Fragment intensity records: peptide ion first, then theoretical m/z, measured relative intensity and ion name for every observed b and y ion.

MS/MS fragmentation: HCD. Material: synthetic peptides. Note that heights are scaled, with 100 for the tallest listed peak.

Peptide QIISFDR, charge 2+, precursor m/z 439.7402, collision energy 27
- 524.246 = 100 y4
- 637.330 = 91 y5
- 437.214 = 21 y3
- 175.119 = 14 y1
- 242.150 = 10 b2
- 319.169 = 8 y5^2
- 290.146 = 7 y2
- 750.414 = 5 y6
- 262.627 = 2 y4^2
- 355.234 = 1 b3
- 704.361 = 1 b6

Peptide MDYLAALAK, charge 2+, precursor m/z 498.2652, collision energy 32
- 864.483 = 100 y8
- 247.075 = 100 b2
- 749.456 = 96 y7
- 473.308 = 95 y5
- 586.392 = 72 y6
- 218.150 = 36 y2
- 402.271 = 35 y4
- 410.138 = 31 b3
- 331.234 = 30 y3
- 147.113 = 17 y1
- 665.296 = 2 b6
- 375.231 = 2 y7^2
- 523.222 = 1 b4
- 594.259 = 1 b5

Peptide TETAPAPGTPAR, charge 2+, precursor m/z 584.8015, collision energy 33
- 766.421 = 100 y8
- 598.331 = 35 y6
- 231.098 = 30 b2
- 332.145 = 20 b3
- 299.669 = 17 y6^2
- 938.505 = 16 y10
- 383.714 = 14 y8^2
- 837.458 = 11 y9
- 669.368 = 7 y7
- 403.182 = 3 b4
- 175.119 = 3 y1
- 343.209 = 3 y3
- 419.233 = 3 y9^2
- 501.278 = 2 y5
- 335.188 = 2 y7^2
- 500.235 = 1 b5
- 571.272 = 1 b6